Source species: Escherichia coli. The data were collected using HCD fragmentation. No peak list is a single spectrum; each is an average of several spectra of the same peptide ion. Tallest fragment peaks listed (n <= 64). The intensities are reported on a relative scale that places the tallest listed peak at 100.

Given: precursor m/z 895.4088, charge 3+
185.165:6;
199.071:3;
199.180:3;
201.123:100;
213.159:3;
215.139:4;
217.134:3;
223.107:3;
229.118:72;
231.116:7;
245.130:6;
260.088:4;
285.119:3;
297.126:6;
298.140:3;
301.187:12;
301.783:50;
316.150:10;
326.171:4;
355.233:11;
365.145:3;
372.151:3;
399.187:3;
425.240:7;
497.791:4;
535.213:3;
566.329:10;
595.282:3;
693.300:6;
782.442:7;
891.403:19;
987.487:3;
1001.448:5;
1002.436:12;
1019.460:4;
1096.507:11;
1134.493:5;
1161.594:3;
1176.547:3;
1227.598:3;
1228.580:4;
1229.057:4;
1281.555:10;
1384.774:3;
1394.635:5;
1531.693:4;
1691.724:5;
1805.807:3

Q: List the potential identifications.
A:
  VESTNSYVLC[+57.0215]HLFDQPTHTSAMF: 99%

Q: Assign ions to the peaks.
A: {"185.17": "int(VL-CO)", "201.12": "a2", "213.16": "int(VL)", "229.12": "b2", "297.13": "y2", "298.14": "b3-H2O", "316.15": "b3", "365.15": "int(NSY)", "399.19": "b4-H2O", "595.28": "int(PTHTSA)", "693.30": "y6", "891.40": "y8", "1001.45": "y9-H2O", "1002.44": "y9-NH3", "1019.46": "y9", "1134.49": "y10", "1281.56": "y11", "1394.64": "y12", "1531.69": "y13", "1691.72": "y14"}

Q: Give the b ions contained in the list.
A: b2 and b3.

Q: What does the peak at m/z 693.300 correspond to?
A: For m/z 693.300, the assignment is y6: the last 6 residues (HTSAMF), charge 1+.